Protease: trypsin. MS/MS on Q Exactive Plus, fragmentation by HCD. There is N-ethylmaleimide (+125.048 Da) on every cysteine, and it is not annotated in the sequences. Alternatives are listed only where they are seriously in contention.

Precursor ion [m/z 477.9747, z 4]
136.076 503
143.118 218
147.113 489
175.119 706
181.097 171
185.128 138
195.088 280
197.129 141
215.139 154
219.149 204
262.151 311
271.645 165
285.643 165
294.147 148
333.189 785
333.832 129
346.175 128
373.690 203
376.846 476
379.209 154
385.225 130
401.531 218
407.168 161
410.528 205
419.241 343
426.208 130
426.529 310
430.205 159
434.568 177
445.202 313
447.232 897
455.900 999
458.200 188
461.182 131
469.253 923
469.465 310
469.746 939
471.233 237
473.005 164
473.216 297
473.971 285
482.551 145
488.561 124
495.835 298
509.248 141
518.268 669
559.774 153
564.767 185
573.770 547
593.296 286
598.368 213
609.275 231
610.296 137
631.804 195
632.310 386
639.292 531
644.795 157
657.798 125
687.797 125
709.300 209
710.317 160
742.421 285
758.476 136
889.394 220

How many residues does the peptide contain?
Residue count: 16.

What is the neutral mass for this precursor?
1907.870 Da, calculated as (m/z − 1.00728) × 4.

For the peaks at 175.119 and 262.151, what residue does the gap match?
That is a gap of 87.032, so it matches serine (S) (residue mass 87.032).

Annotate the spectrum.
175.119: y1, 262.151: y2, 285.643: b4^2+, 333.189: y3, 426.529: b10^3+, 430.205: y4-NH3, 445.202: b7^2+, 447.232: y4, 509.248: b8^2+, 518.268: y5, 564.767: b9-H2O^2+, 573.770: b9^2+, 632.310: y6, 639.292: b10^2+, 687.797: b11-NH3^2+, 889.394: b7

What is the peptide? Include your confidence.
HRFEGFDKEMNANASR
Chance of being right: 99%
Could also be: none in contention

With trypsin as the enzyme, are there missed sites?
2, after R2 and K8.

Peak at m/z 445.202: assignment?
Assignment for m/z 445.202: b7^2+, i.e. the first 7 residues (HRFEGFD), charge 2+.

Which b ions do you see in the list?
b4, b7, b8, b9 and b10.